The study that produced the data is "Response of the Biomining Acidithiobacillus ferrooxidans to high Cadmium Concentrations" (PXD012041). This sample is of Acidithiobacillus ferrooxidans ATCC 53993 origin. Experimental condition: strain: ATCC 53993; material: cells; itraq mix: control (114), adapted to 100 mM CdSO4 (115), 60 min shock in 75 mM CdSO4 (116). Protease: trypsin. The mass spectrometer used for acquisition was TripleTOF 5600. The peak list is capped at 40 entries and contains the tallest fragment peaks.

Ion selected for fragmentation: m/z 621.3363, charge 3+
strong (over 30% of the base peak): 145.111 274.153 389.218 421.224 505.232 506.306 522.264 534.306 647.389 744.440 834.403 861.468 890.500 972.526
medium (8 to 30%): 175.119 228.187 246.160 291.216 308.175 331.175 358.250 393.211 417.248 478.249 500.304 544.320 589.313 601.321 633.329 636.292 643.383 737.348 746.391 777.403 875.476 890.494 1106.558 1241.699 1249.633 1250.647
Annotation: 534.306 [y10-H2O++] | 972.526 [y9] | 145.111 [intact tag] | 389.218 [b4++] | 890.500 [b5] | 744.440 [y7] | 777.403 [b4] | 544.320 [y5] | 175.119 [y1] | 601.321 [b8-H2O++] | 875.476 [y8] | 478.249 [y9-NH3++] | 643.383 [y6]
Interpretation: [iTRAQ4plex]-MNDK[iTRAQ4plex]IPMTVIGAQR - very high
PTMs: an iTRAQ 4-plex tag on the N-terminus and an iTRAQ 4-plex tag on K4
Elemental formula: C74[13C]6H140N22[15N]2O22S2
Precursor error: -15.4 ppm
Protein: Transcription elongation factor GreA (greA, A0A2W1KSU9)
Residues: 1-14
Species: Acidithiobacillus ferrooxidans
Stretches of unproven order: M1-K4, I10-Q13